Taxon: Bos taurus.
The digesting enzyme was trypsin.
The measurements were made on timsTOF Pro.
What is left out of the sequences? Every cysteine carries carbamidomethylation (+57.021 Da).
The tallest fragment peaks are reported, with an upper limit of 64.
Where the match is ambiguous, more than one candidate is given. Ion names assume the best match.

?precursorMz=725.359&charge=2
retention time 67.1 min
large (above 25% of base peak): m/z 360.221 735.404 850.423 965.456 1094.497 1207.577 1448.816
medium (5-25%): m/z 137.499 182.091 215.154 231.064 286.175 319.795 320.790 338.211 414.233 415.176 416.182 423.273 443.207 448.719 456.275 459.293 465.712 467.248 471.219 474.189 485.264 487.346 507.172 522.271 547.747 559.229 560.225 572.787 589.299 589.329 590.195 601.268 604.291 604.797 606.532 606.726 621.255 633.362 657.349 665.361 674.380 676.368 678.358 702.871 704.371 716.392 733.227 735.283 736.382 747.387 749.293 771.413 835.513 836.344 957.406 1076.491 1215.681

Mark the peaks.
y_3 at 360.221, y_4 at 459.293, y_6 at 735.404, y_7 at 850.423, y_8 at 965.456, y_9 at 1094.497, y_9++ at 547.747, y_10 at 1207.577, y_10++ at 604.291, b_4 at 485.264, y_9-H2O at 1076.491, b_3-H2O at 338.211, b_4-H2O at 467.248, int EDDF at 507.172, y_10++ isotope at 604.797

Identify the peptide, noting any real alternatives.
ELLEDDFEVNVK
Match probability: 99%

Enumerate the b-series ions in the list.
b4.

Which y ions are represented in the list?
y3, y4, y6, y7, y8, y9 and y10.